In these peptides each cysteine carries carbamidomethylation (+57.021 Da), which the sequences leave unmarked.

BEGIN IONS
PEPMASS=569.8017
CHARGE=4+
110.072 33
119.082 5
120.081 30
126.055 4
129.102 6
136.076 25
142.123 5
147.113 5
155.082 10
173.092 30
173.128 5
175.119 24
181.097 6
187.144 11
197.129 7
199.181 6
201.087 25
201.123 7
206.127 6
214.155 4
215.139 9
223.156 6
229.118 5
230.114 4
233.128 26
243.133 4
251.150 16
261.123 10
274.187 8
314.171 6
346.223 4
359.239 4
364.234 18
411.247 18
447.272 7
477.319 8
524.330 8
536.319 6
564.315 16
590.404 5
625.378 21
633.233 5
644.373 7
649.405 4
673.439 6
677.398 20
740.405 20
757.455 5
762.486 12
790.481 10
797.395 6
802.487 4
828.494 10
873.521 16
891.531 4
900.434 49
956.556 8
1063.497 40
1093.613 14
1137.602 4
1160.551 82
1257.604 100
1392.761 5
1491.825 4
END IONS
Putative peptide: AELLHLLTQPPYCDTLHVR (99%)
Elemental formula: C102H162N28O29S | Calculated mass: 2275.1783 Da | Error: -0.3 ppm | Share of listed intensity explained: 79% | Organism: Spodoptera frugiperda | Neutral mass: 2275.178 Da | Order taken from the database: A1-E2, L4-H5
Annotated peaks:
immonium H: 110.072
immonium Y: 136.076
a2: 173.092
y1: 175.119
int. LT-CO: 187.144
int. LT-H2O: 197.129
b2: 201.087
y3^2+: 206.127
int. LT: 215.139
int. LH-CO: 223.156
int. TQ: 230.114
int. PY-CO: 233.128
int. EL: 243.133
int. LH: 251.150
int. PY: 261.123
y2: 274.187
b3: 314.171
int. LLH: 364.234
y3: 411.247
int. LLHL: 477.319
y4: 524.330
a5: 536.319
b5: 564.315
y5: 625.378
int. PPYCD: 633.233
a6: 649.405
b6: 677.398
y6: 740.405
a7: 762.486
b7: 790.481
b8-H2O: 873.521
b8: 891.531
y7: 900.434
y8: 1063.497
y9: 1160.551
y10: 1257.604

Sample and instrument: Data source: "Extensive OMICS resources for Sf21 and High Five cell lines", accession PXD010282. Organisms in this study: Spodoptera frugiperda and Trichoplusia ni. Sample conditions: strain: Sf21; material: cells; extract: tryptic peptides, high pH reversed-phase prefractionated; method: MaxQuant Andromeda peak list, HCD FTMS. For digestion, trypsin was used. The peak lists were processed by MaxQuant, which moves fragments of known charge to their 1+ m/z.